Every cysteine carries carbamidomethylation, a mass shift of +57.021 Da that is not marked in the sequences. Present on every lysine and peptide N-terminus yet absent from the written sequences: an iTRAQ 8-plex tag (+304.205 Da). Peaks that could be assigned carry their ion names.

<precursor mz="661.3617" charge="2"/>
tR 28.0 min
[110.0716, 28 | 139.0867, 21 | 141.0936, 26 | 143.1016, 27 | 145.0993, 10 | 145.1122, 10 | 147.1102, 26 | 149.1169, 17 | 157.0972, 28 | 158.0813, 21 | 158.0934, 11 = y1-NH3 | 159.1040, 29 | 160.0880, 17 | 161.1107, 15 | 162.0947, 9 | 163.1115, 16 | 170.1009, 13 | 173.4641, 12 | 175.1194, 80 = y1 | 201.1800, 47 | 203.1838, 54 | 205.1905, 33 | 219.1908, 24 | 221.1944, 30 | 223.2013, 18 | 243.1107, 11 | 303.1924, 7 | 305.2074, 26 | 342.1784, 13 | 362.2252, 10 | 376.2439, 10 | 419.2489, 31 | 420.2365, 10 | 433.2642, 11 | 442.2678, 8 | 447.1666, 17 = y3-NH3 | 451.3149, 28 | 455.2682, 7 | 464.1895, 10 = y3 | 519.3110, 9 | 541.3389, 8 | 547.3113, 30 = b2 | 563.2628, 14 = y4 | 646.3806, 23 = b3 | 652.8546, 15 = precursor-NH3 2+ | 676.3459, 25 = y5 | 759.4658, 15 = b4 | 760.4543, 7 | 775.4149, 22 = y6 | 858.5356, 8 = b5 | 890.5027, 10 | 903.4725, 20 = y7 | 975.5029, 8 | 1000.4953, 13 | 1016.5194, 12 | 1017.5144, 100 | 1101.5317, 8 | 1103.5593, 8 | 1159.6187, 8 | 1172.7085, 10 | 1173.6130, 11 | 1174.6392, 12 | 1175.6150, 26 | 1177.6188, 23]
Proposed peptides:
* NQVLVCER	99%
Elemental formula: C48[13C]7H96N17[15N]O17S
Calculated mass: 1320.7127 Da
Precursor mass error: -2.9 ppm
Matched intensity: 23%
Cleavages seen: 6 of 7
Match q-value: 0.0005
Precursor neutral mass: 1320.709 Da
Termini: one end was not made by the enzyme
Stretches of unproven order: C6-E7

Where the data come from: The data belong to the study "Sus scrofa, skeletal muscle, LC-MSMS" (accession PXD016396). Sample species: Sus scrofa domesticus. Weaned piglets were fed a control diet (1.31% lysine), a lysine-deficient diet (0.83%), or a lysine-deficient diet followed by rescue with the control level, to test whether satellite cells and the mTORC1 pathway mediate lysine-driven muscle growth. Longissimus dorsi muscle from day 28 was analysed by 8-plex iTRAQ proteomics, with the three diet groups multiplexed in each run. Conditions of this sample: run type: fraction series; strain: Duroc x Landrace x Large White crossbred; material: longissimus dorsi skeletal muscle; multiplexed diets: control (1.31% lysine), lysine deficiency (0.83% lysine), lysine rescue, pooled reference; fraction: 12. Proteins were proteolysed with trypsin. Fragmentation by HCD; spectra measured on Orbitrap Fusion.